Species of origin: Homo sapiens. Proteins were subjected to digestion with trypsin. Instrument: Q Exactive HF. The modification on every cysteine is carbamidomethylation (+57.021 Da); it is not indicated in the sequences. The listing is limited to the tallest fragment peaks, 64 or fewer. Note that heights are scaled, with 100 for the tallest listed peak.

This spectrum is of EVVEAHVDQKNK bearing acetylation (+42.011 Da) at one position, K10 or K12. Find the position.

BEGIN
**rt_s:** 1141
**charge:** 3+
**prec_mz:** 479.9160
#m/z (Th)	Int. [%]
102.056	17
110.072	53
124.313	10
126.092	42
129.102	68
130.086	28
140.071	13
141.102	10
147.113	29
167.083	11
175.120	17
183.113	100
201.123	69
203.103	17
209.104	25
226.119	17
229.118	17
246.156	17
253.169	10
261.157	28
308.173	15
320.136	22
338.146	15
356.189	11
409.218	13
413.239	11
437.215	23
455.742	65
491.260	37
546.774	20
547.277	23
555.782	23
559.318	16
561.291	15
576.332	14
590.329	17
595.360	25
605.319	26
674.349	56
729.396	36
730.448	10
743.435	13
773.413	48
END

The residue carrying it is K10: EVVEAHVDQK(ac)NK. Supporting ion data: y(1) at 147.113 and y(2) at 261.157. Fit: K10, not K12.

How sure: very high, 99%
Assignments: 201.123 (a(2)); 129.102 (y(1)-18); 455.742 (y(7)^2); 674.349 (y(5)); 110.072 (Imm-H); 773.413 (y(6)); 126.092 (Imm-K(ac)-17); 491.260 (y(8)^2); 147.113 (y(1)); 130.086 (y(1)-17); 261.157 (y(2)); 605.319 (y(10)^2); 209.104 (AH internal); 555.782 (y(9)^2); 547.277 (y(9)-18^2 M+1); 437.215 (VEAH internal); 320.136 (EAH-18 internal); 546.774 (y(9)-18^2); 229.118 (b(2)); 102.056 (a(1)); 559.318 (y(4)); 338.146 (EAH internal); 308.173 (AHV internal)